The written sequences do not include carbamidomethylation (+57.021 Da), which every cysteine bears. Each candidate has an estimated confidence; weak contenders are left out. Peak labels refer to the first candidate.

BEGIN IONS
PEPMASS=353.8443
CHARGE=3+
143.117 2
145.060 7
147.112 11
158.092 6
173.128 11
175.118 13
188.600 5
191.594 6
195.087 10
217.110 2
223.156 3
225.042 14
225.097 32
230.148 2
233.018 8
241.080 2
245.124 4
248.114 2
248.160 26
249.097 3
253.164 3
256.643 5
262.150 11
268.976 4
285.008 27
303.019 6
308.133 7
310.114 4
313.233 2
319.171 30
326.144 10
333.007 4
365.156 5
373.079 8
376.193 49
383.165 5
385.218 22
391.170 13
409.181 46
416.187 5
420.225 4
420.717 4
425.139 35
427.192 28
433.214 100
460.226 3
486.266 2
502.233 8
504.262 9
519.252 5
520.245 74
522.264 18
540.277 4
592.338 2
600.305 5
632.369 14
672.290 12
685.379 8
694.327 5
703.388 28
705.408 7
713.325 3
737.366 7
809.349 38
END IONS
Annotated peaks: {"145.060": "SG internal", "158.092": "y1-NH3", "175.118": "y1", "188.600": "y4^2+", "217.110": "y5^2+", "225.097": "b2", "245.124": "y2-NH3", "262.150": "y2", "308.133": "b3-H2O", "319.171": "y3", "326.144": "b3", "376.193": "y4", "409.181": "b4-H2O", "416.187": "y5-NH3", "427.192": "b4", "433.214": "y5", "502.233": "y6-H2O", "520.245": "y6", "522.264": "b5-H2O", "540.277": "b5"}
Rank 1: SHTTISGGGSR - 0.99
Theoretical neutral mass: 1058.5105 Da; Precursor mass error: +0.6 ppm; From protein: Keratin, type II cytoskeletal 1 (KRT1, P04264); Residues: 508-518; Species: Homo sapiens; Neutral mass: 1058.511 Da; Cleavage: one end was not made by the enzyme; Order taken from the database: S1-H2

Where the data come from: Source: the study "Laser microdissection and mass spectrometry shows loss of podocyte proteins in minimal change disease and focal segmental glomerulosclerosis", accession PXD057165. Species sampled: Homo sapiens. Proteins were cut into peptides with trypsin. The mass spectrometer used for acquisition was Q Exactive.